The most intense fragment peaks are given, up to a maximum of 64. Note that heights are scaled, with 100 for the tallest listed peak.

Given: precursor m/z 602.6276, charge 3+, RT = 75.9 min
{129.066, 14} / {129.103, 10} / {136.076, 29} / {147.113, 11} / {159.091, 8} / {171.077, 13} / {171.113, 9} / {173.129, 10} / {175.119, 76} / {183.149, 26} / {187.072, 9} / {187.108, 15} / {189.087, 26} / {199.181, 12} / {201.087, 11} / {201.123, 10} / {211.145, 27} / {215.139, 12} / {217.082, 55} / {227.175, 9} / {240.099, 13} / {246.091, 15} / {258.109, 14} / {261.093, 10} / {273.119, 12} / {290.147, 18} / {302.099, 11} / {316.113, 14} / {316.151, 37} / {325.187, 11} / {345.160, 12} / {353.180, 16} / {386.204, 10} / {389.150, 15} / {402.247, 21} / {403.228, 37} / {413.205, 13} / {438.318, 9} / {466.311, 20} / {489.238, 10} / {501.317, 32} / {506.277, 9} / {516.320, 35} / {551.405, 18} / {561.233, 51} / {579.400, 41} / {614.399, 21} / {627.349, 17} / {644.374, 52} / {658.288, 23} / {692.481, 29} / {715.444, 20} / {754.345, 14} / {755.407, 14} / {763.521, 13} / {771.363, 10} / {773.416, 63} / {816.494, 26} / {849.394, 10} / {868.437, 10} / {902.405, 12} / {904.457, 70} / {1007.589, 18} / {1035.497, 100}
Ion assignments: y1 (175.119), y2 (290.147), y3 (403.228), y4 (516.320), y5 (644.374), y6 (773.416), y7 (904.457), y8 (1035.497), b2 (217.082), b3 (316.151), b5 (561.233), b6 (658.288), b8 (902.405), y2-NH3 (273.119), y3-NH3 (386.204), y5-NH3 (627.349), y6-H2O (755.407), b7-NH3 (754.345), a2 (189.087), internal PL-CO (183.149), internal LL-CO (199.181), internal PL (211.145), internal LL (227.175), internal EQ-H2O (240.099), internal MN (246.091), internal EQ (258.109), internal ME (261.093), internal NPL (325.187), internal VMN (345.160), internal MEQ (389.150)
Top candidate: TDVMNPLMMEQLLDR, almost certain
PTMs: none
Elemental formula: C75H128N20O25S3
Calculated monoisotopic mass: 1804.8522 Da
Precursor mass error: +4.9 ppm
Share of listed intensity explained: 63%
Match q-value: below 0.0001
Neutral mass: 1804.861 Da
Residues the ladder does not order: T1-D2, M4-N5

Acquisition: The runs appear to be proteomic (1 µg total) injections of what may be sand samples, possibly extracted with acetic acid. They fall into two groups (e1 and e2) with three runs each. The proteins were cleaved with trypsin. Tandem mass spectra were obtained by HCD.